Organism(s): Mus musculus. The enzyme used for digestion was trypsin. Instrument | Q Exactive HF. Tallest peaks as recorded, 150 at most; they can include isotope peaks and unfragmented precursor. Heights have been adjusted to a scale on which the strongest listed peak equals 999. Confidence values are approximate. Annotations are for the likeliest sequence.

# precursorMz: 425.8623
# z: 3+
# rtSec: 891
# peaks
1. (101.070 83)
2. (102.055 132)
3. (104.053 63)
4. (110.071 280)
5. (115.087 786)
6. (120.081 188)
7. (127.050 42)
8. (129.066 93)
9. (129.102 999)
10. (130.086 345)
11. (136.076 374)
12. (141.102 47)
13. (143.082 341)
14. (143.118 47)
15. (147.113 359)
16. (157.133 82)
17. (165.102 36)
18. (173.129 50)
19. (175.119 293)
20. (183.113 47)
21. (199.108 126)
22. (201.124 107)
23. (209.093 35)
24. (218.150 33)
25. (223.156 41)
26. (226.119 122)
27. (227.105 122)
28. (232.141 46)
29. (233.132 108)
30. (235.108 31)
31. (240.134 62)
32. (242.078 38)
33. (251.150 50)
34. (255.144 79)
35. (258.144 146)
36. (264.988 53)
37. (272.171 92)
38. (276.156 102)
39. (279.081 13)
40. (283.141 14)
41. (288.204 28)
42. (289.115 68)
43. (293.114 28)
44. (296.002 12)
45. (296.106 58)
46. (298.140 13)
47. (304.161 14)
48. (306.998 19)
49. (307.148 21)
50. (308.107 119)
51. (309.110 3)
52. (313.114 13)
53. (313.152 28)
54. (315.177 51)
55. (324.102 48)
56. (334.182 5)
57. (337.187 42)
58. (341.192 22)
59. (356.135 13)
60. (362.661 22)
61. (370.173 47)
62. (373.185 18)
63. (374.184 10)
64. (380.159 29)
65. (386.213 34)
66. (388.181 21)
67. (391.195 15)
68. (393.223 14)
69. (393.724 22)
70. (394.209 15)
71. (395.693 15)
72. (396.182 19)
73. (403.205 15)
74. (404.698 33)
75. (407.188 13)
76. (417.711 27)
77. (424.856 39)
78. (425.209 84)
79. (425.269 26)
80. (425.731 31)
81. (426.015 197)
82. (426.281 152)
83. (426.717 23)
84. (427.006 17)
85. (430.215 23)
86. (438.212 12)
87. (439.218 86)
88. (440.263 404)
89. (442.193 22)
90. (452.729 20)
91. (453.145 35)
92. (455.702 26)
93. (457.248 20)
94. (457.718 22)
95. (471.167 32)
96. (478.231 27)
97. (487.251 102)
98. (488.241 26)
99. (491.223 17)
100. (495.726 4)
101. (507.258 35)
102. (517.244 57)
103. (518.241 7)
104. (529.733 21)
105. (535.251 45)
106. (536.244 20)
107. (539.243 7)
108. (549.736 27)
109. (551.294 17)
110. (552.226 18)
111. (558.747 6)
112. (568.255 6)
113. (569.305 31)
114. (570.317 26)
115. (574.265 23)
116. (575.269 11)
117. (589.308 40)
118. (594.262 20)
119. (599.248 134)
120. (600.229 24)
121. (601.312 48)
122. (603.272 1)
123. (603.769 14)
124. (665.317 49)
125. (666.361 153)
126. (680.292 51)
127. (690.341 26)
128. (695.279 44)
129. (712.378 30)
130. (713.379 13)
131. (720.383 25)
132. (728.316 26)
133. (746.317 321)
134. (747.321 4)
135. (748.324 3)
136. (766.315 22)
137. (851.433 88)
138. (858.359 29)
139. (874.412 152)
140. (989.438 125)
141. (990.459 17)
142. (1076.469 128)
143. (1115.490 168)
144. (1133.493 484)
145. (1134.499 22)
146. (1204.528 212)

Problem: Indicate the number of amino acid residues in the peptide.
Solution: 11 residues in total.

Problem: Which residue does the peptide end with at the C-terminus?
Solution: K = lysine.

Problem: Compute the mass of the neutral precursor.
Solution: It comes to 1274.565 Da, via (m/z − 1.00728) × 3.

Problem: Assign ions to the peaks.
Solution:
147.113	y1 +K
276.156	y2 +E
439.218	y3 +Y
599.248	y4 +C[Carbamidomethyl]
746.317	y5 +F
874.412	y6 +K
989.438	y7 +D
1076.469	y8 +S
1133.493	y9 +G
1204.528	y10 +A
143.082	b2 +AA
129.102	y1-H2O
130.086	y1-NH3
258.144	y2-H2O
529.733	y8-H2O 2+
1115.490	y9-H2O
115.087	a2
101.070	internal-AG-CO
129.066	internal-AG
293.114	internal-YE
296.106	internal-C[Carbamidomethyl]Y-CO
308.107	internal-FC[Carbamidomethyl]
324.102	internal-C[Carbamidomethyl]Y
388.181	internal-GSDK
391.195	internal-DKF
453.145	internal-C[Carbamidomethyl]YE
471.167	internal-FC[Carbamidomethyl]Y
478.231	internal-SDKF
102.055	imm. E
120.081	imm. F
136.076	imm. Y
309.110	internal-FC[Carbamidomethyl] isotope
747.321	y5 isotope
748.324	y5 2nd isotope
1134.499	y9 isotope

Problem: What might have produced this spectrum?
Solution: {"AAGSDKFC[Carbamidomethyl]YEK": "99%"}

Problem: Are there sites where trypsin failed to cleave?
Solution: missed=1; after K6.

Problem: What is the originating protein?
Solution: Disintegrin and metalloproteinase domain-containing protein 23 (Adam23, Q9R1V7), residues 616 to 626.

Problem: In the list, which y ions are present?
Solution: y1, y2, y3, y4, y5, y6, y7, y8, y9 and y10.

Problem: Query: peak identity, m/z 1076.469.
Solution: m/z: 1076.469 | Ion: y8 | Description: the last 8 residues (SDKFCYEK), charge 1+